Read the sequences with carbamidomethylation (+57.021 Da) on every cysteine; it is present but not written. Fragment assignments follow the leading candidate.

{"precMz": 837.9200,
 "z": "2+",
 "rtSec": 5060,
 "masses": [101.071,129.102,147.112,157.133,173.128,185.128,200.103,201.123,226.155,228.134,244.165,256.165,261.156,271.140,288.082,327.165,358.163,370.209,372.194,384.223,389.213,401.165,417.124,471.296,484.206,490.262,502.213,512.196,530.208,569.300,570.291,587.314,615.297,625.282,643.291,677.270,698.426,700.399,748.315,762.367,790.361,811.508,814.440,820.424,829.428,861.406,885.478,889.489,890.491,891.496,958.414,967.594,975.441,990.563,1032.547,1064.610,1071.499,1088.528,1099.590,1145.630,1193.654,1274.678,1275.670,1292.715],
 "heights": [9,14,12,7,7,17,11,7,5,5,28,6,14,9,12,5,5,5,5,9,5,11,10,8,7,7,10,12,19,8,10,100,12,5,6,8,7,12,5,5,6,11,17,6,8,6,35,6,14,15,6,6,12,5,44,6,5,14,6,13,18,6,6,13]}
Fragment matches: 147.112 y1 +K, 261.156 y2 +N, 389.213 y3 +Q, 490.262 y4 +T, 587.314 y5 +P, 700.399 y6 +I, 814.440 y7 +N, 885.478 y8 +A, 1032.547 y9 +F, 1145.630 y10 +L, 1274.678 y11 +E, 401.165 b4, 530.208 b5 +E, 643.291 b6 +L, 790.361 b7 +F, 861.406 b8 +A, 975.441 b9 +N, 1088.528 b10 +I, 129.102 y1-H2O, 569.300 y5-H2O, 570.291 y5-NH3, 512.196 b5-H2O, 625.282 b6-H2O, 958.414 b9-NH3, 1071.499 b10-NH3, 201.123 a2, 502.213 a5, 615.297 a6, 762.367 a7, 228.134 NI internal, 288.082 N(+0.98)GD internal, 327.165 PTQ internal, 358.163 DEL internal, 417.124 N(+0.98)GDE internal, 101.071 imm. Q, 1275.670 y11+i
Candidate sequences:
1. LN(+0.98)GDELFANIPTQNK (80%)
Precursor neutral mass: 1673.825 Da

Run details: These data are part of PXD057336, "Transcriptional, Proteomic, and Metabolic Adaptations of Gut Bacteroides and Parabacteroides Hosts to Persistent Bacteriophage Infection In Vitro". The protease used was trypsin. Fragmentation by HCD; spectra measured on Orbitrap Exploris 480.